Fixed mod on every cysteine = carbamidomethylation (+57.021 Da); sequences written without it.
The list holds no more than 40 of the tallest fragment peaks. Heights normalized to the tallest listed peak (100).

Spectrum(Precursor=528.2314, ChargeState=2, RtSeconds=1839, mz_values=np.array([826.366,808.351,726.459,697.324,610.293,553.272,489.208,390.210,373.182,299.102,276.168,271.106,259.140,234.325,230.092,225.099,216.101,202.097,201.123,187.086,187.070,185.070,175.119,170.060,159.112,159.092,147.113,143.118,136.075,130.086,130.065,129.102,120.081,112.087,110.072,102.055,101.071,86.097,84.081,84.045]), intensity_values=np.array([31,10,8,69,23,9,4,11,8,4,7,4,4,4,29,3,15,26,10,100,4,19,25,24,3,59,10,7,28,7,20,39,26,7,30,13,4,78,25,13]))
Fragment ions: y1 +R (175.119); y2 +T (276.168); y3 +N (390.210); y4 +Y (553.272); y5 +G (610.293); y6 +S (697.324); y7 +E (826.366); b1 +[Carbamyl]-W (230.092); y2-NH3 (259.140); y3-NH3 (373.182); y7-H2O (808.351); a1 (202.097); imm. E-H2O (84.045); imm. E (102.055); imm. R-NH3 (112.087); imm. Y (136.075); imm. W (159.092)
Matches:
1. [Carbamyl]-WESGYNTR (confident)
PTMs: carbamylation on the N-terminus | Monoisotopic mass: 1054.4468 Da | Bonds covered: 7 of 7 | Source protein: Lysozyme C (LYZ, P61626) | Location: 52-59 | Precursor neutral mass: 1054.448 Da | Residues the ladder does not order: none

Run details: Biological source: Homo sapiens. Experimental condition: material: lung tissue; clinical group: adjacent non-tumor lung; method: label-free LC-MS/MS, Q Exactive, basic reversed-phase fractionation; fraction: bRPLC fraction 03. Digestion of the proteins employed trypsin. Fragment ions were generated by HCD.